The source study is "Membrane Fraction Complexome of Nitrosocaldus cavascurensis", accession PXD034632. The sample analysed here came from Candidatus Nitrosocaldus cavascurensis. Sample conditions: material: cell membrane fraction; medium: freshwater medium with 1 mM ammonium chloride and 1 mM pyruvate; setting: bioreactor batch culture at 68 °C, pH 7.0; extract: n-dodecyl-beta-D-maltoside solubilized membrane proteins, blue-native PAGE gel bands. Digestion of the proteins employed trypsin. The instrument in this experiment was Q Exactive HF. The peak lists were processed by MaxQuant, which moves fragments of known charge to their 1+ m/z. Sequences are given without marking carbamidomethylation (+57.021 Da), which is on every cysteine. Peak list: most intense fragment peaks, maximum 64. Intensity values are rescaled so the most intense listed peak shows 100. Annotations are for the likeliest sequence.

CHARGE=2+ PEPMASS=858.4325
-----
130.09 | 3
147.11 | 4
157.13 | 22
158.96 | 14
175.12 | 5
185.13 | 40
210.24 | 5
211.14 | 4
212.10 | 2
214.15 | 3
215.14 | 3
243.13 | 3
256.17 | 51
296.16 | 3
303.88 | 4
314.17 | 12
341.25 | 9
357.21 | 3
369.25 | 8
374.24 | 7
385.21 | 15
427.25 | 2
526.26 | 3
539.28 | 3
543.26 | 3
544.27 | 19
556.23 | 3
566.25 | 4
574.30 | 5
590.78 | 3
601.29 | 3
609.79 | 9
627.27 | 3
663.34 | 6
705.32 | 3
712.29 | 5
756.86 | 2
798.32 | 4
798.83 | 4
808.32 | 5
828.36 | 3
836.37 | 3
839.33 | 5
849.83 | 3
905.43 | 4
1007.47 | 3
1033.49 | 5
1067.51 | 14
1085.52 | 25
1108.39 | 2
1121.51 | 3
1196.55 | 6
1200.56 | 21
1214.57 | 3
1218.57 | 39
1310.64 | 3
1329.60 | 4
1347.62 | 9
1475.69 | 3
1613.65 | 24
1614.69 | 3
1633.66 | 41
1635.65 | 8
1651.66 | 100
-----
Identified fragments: y1-NH3 = 130.09 | y1 = 147.11 | a2 = 157.13 | b2 = 185.13 | b3 = 256.17 | int(AIE-H2O) = 296.16 | int(AIE) = 314.17 | a4 = 341.25 | y3-NH3 = 357.21 | b4 = 369.25 | y3 = 374.24 | int(LAIE) = 427.25 | int(PNNTE) = 556.23 | y4-H2O = 574.30 | y10++ = 609.79 | int(PNNTEA) = 627.27 | y5 = 663.34 | y8 = 1007.47 | y9 = 1121.51 | y10-H2O = 1200.56 | y10 = 1218.57 | y11-H2O = 1329.60 | y11 = 1347.62
Interpretation: ALAIEPNNTEAW[+31.9898]NLK, probable
Chemical formula: C75H118N20O26
Calculated monoisotopic mass: 1714.8526 Da
Mass error: -1.3 ppm
Matched intensity: 42%
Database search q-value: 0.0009
From protein: TPR repeat protein (NCAV_0407, A0A2K5APM4)
Organism: Candidatus Nitrosocaldus
Precursor neutral mass: 1714.850 Da
Residues whose order the peaks leave open: A1-L2, N8-E10, A11-W12, N13-L14